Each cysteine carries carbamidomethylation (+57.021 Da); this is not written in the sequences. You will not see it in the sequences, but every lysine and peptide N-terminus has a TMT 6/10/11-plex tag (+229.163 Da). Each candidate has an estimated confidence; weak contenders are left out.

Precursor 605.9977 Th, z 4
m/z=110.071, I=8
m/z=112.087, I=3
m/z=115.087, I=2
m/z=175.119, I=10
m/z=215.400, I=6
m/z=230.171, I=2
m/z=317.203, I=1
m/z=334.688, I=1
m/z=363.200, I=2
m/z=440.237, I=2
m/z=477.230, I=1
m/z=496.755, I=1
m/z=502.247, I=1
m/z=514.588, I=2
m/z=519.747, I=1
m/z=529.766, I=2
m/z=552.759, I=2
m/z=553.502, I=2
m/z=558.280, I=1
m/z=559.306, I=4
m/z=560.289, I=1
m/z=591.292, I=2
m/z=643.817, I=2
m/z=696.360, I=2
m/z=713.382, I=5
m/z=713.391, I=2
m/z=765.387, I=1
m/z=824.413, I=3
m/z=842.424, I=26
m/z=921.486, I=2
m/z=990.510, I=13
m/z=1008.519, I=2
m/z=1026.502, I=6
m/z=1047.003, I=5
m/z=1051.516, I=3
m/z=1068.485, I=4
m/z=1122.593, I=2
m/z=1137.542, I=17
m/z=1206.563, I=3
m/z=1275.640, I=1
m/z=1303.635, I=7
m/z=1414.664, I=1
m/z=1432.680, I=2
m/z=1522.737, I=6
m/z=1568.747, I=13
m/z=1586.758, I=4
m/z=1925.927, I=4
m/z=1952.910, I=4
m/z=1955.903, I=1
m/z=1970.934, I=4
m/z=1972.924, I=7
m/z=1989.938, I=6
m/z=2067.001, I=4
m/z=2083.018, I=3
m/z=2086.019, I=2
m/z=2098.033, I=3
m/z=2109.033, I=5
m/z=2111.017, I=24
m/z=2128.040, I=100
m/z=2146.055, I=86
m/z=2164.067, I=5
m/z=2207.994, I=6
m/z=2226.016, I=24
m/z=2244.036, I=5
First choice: SQNHS(ph)RS(ph)PS(ph)EERGHSTR 0.95
Mods: phosphorylation on S5, phosphorylation on S7 and phosphorylation on S9 | Elemental formula: C83[13C]4H145N33[15N]O41P3 | Calculated monoisotopic mass: 2419.9624 Da | Intensity explained: 18% | Backbone bonds with an ion: 7 of 16 | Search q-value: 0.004 | Protein: Nuclear speckle splicing regulatory protein 1 (NSRP1, Q9H0G5) | Location: 285-301 | Taxon: Homo sapiens | Observed mass: 2419.962 Da | Order taken from the database: Q2-N3, S5-E10, R12-H14, S15-T16
Interpreted peaks:
842.42	y7
1137.54	y10-H3PO4
175.12	y1
110.07	imm. H
713.38	y6
559.31	b3
112.09	imm. R-NH3
824.41	y7-H2O
363.20	y3
230.17	cleaved tag
921.49	b6-H3PO4
696.36	b4
317.20	b1
765.39	b5-H3PO4
477.23	y8-H2O 2+

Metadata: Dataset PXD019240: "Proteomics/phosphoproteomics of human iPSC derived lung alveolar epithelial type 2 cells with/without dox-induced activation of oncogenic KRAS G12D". The specimen is from Homo sapiens. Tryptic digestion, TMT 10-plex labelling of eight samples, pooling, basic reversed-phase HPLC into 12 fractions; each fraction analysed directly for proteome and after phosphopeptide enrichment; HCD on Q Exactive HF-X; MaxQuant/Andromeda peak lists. Sample details: strain: iPSC line with NKX2-1 GFP and SFTPC tdTomato reporters; material: iPSC-derived alveolar epithelial type 2 cells; genotype: doxycycline-inducible KRAS G12D in AAVS1; extract: phosphopeptide enrichment; tmt mix: doxycycline vs vehicle. Proteins were cut into peptides with trypsin. The mass spectrometer was Q Exactive HF-X. Peaks come from MaxQuant's processed lists, in which most multiply charged fragments are given as 1+.